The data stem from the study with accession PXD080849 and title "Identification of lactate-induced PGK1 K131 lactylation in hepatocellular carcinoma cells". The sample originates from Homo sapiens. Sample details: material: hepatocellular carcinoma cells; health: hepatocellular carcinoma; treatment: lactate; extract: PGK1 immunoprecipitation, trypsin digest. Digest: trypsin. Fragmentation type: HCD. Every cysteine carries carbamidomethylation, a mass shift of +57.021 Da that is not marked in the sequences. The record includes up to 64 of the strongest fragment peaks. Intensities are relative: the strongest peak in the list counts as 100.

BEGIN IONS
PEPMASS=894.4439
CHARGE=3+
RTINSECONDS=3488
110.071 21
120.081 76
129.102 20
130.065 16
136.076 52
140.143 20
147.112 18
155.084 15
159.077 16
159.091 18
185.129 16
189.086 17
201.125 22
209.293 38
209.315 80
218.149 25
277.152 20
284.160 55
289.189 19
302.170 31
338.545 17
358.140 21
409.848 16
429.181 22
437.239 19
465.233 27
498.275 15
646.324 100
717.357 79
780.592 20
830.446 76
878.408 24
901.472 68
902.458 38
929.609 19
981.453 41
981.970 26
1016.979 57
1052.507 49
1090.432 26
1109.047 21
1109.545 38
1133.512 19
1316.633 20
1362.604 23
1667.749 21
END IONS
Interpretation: TSLYLAASASAEFFADIALAPMEAAK with a sodium ion in place of a proton (+21.982 Da) (unlocalised)
Est. probability: 0.90
Assigned peaks: 120.081 immonium F, 129.102 y1-H2O, 136.076 immonium Y, 147.112 y1, 159.077 int. AS, 185.129 int. LA, 189.086 b2, 201.125 y2-NH3, 218.149 y2, 277.152 int. LY, 284.160 b3-H2O, 289.189 y3, 302.170 b3, 358.140 int. PME, 429.181 int. APME, 437.239 a4, 465.233 b4, 646.324 y6, 717.357 y7, 830.446 y8, 901.472 y9, 981.453 y19²⁺, 1016.979 y20²⁺, 1052.507 y21²⁺, 1109.047 y22²⁺, 1109.545 y22²⁺ M+1, 1316.633 b13-H2O, 1667.749 b16